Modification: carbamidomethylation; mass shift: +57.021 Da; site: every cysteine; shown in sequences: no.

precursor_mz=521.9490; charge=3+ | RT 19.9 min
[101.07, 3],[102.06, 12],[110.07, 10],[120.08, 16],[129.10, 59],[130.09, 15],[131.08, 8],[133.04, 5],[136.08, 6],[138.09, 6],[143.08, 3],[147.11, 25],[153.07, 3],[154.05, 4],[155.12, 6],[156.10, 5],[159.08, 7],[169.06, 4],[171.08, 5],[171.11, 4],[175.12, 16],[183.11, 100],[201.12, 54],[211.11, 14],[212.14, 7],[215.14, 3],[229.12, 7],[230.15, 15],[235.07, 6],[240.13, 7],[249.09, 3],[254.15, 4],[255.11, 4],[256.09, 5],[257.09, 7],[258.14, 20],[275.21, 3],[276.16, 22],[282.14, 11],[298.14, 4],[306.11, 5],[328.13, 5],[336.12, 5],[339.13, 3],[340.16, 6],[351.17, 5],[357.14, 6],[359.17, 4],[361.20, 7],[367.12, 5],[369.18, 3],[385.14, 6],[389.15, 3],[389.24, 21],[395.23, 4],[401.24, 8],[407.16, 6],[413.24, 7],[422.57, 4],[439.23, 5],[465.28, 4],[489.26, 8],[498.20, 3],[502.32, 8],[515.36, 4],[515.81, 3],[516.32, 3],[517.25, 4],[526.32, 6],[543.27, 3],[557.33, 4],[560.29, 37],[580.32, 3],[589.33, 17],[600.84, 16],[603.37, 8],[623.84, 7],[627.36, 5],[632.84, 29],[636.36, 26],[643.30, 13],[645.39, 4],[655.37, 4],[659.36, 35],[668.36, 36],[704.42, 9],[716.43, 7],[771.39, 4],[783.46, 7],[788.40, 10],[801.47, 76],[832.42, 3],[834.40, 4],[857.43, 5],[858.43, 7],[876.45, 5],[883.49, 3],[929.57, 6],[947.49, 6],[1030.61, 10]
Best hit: Q(deam)VASM(ox)TKPTTIIEK (99%)
Mods: deamidation on Q1 and oxidation on M5; Formula: C67H118N16O24S; Calculated monoisotopic mass: 1562.8226 Da; Mass error: +1.7 ppm; Cleavages seen: 12 of 13; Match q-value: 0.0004; Observed mass: 1562.825 Da; Order taken from the database: Q1-V2
Labelled peaks: 102.06 a1 | 129.10 y1-H2O | 130.09 y1-NH3 | 131.08 int AS-CO | 147.11 y1 | 159.08 int AS | 171.11 int VA | 201.12 a2 | 211.11 b2-H2O | 212.14 int TK-H2O | 215.14 int TI | 229.12 b2 | 230.15 int TK | 235.07 int SM(ox) | 249.09 int M(ox)T | 258.14 y2-H2O | 276.16 y2 | 282.14 b3-H2O | 306.11 int ASM(ox) | 336.12 int SM(ox)T | 369.18 b4-H2O | 389.24 y3 | 401.24 y7 2+ | 407.16 int ASM(ox)T | 413.24 int PTTI | 465.28 y8 2+ | 502.32 y4 | 515.81 y9 2+ | 526.32 int PTTII | 557.33 y10-CH4SO 2+ | 580.32 y10-H2O 2+ | 589.33 y10 2+ | 600.84 y11-CH4SO 2+ | 603.37 y5 | 623.84 y11-H2O 2+ | 632.84 y11 2+ | 636.36 y12-CH4SO 2+ | 655.37 int PTTIIE | 659.36 y12-H2O 2+ | 668.36 y12 2+ | 704.42 y6 | 783.46 y7-H2O | 801.47 y7 | 929.57 y8 | 1030.61 y9

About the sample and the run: Species of origin: Homo sapiens. Sample details: material: right atrium biopsy; clinical group: mitral valve regurgitation; fraction: 7. The peptides come from proteins digested with trypsin. Setup: Q Exactive, HCD.